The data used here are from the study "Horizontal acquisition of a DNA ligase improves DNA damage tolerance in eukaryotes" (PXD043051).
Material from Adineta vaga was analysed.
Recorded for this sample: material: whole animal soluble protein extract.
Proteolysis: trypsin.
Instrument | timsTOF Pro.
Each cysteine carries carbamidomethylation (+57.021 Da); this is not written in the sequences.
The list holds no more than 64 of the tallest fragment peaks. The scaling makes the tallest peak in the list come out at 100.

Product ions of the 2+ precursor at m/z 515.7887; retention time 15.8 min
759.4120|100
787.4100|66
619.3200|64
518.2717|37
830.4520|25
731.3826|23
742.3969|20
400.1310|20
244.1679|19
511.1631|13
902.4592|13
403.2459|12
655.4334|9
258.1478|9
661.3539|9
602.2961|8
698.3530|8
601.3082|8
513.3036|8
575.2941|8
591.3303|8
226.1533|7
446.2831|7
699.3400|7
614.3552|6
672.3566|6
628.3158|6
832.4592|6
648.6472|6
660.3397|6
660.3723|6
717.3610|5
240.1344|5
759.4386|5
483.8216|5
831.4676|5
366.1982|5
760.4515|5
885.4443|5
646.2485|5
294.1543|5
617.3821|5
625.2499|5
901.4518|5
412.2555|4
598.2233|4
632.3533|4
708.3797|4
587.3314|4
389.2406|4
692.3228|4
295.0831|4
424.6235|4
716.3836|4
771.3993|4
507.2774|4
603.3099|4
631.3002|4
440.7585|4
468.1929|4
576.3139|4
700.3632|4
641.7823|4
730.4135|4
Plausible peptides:
1) RFVDTPAPK (very strong)
Modifications: none
Formula: C47H75N13O13
Calculated mass: 1029.5607 Da
Cleavages seen: 4 of 8
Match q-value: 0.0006
Neutral mass: 1029.563 Da
Ions assigned:
759.4120|100 "a7"
787.4100|66 "b7"
619.3200|64 "b5"
518.2717|37 "b4"
830.4520|25 "?"
731.3826|23 "?"
742.3969|20 "?"
400.1310|20 "?"
244.1679|19 "y2"
511.1631|13 "?"
902.4592|13 "?"
403.2459|12 "b3"
655.4334|9 "?"
258.1478|9 "?"
661.3539|9 "?"
602.2961|8 "b5-NH3"
698.3530|8 "?"
601.3082|8 "b5-H2O"
513.3036|8 "y5"
575.2941|8 "?"
591.3303|8 "?"
226.1533|7 "y2-H2O"
446.2831|7 "?"
699.3400|7 "b6-NH3"
614.3552|6 "?"
672.3566|6 "?"
628.3158|6 "?"
832.4592|6 "?"
648.6472|6 "?"
660.3397|6 "?"
660.3723|6 "?"
717.3610|5 "?"
240.1344|5 "?"
759.4386|5 "?"
483.8216|5 "?"
831.4676|5 "?"
366.1982|5 "?"
760.4515|5 "?"
885.4443|5 "?"
646.2485|5 "?"
294.1543|5 "?"
617.3821|5 "?"
625.2499|5 "?"
901.4518|5 "?"
412.2555|4 "y4"
598.2233|4 "?"
632.3533|4 "?"
708.3797|4 "?"
587.3314|4 "?"
389.2406|4 "?"
692.3228|4 "?"
295.0831|4 "?"
424.6235|4 "?"
716.3836|4 "?"
771.3993|4 "?"
507.2774|4 "precursor-NH3²⁺"
603.3099|4 "?"
631.3002|4 "?"
440.7585|4 "?"
468.1929|4 "?"
576.3139|4 "?"
700.3632|4 "?"
641.7823|4 "?"
730.4135|4 "?"